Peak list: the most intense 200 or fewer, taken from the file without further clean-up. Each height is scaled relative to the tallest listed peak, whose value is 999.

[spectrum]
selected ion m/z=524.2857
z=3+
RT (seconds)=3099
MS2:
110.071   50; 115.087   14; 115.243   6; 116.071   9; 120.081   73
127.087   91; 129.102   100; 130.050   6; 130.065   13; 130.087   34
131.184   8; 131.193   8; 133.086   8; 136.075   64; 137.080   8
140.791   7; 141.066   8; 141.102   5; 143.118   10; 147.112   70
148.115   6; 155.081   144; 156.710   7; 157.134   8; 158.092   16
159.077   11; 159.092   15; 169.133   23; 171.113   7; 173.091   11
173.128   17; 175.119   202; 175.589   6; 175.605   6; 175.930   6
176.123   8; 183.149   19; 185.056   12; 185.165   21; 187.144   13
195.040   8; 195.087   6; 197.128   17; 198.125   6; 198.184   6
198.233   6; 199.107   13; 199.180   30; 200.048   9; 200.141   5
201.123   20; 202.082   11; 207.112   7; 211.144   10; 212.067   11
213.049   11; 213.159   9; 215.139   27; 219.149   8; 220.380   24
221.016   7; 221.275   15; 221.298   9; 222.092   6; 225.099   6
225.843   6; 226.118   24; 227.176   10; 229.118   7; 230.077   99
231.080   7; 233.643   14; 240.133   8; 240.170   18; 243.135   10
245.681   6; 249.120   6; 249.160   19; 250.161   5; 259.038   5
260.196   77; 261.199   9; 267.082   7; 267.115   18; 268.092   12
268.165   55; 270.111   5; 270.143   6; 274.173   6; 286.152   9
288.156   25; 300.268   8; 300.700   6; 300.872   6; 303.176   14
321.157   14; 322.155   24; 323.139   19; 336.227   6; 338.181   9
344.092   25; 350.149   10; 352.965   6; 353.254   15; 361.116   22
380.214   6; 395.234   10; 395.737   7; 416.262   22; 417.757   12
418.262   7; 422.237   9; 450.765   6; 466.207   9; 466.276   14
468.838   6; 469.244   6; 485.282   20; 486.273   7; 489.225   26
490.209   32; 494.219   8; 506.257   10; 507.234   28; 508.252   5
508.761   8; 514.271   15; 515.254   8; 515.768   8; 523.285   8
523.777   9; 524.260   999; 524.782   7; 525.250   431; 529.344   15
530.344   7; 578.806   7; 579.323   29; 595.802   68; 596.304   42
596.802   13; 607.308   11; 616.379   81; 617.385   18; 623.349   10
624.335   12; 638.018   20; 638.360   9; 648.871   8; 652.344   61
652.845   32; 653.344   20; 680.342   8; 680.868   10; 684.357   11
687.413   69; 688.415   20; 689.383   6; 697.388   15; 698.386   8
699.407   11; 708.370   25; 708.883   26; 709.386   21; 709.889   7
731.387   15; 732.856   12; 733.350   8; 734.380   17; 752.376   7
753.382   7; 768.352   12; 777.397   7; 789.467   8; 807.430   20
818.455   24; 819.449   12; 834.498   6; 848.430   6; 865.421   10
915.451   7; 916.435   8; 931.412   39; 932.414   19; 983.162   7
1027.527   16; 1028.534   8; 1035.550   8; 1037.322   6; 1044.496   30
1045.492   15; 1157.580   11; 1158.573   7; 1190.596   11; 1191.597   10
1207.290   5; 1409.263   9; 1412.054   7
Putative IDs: {"GPLLYCARPPQDLK": "99%"}
PTMs: none
Monoisotopic mass: 1569.8337 Da
Share of listed intensity explained: 21%
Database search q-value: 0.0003
Residues the ladder does not order: G1-P2, C6-R8, P9-D12
Fragment annotation: 127.09 -> a2; 129.10 -> y1-H2O; 130.09 -> y1-NH3; 136.08 -> imm(Y); 137.08 -> imm(Y) isotope; 147.11 -> y1; 148.12 -> y1 isotope; 155.08 -> b2; 240.17 -> a3; 260.20 -> y2; 261.20 -> y2 isotope; 268.17 -> b3; 494.22 -> int. YCAR; 514.27 -> y9++; 595.80 -> y10++; 596.30 -> y10++ isotope; 596.80 -> y10++ 2nd isotope; 652.34 -> y11++; 652.85 -> y11++ isotope; 653.34 -> y11++ 2nd isotope; 697.39 -> y6; 698.39 -> y6 isotope; 708.88 -> y12++; 709.39 -> y12++ isotope; 709.89 -> y12++ 2nd isotope; 1027.53 -> y9; 1028.53 -> y9 isotope; 1190.60 -> y10; 1191.60 -> y10 isotope
Likely interfering peptide: DNMASLIQR (2+), giving 175.12 -> y1; 230.08 -> b2; 303.18 -> y2; 361.12 -> b3; 416.26 -> y3; 529.34 -> y4; 616.38 -> y5; 687.41 -> y6; 818.46 -> y7

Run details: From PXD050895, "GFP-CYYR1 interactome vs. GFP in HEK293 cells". Sample species: Homo sapiens. GFP-Trap pull-down from transfected HEK293 lysates, on-bead trypsin/LysC digestion, C18 StageTip desalting; nanoLC (50 cm C18, 91 min gradient) on Q Exactive HF-X, data-dependent top-20 HCD, label-free quantification. The sample: strain: HEK293; material: cell lysate; extract: GFP-Trap affinity pull-down. The peptides come from proteins digested with trypsin. Instrument: Q Exactive HF-X; fragmentation: HCD.